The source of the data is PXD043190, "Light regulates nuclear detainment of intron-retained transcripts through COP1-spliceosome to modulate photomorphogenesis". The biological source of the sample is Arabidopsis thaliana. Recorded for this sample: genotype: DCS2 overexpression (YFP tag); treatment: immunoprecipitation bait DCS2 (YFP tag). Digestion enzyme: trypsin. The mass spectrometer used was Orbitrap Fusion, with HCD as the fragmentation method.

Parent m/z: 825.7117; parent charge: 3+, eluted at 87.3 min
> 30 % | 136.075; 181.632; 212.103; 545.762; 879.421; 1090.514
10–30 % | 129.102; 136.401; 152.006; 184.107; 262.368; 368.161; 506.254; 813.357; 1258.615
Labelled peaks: {"129.102": "y1-H2O", "136.075": "Imm-Y", "184.107": "PN-CO internal", "212.103": "PN internal", "368.161": "b3", "506.254": "y5", "545.762": "y10++", "813.357": "b8", "879.421": "y8", "1090.514": "y10", "1258.615": "y12"}
Call: FGYYPGGAPGSYPAPNPEFSTGNK, 90%
Molecular formula: C115H155N27O35 | Calculated mass: 2474.1179 Da | Explained intensity: 76% | Cleavages seen: 6 of 23 | Measured neutral mass: 2474.113 Da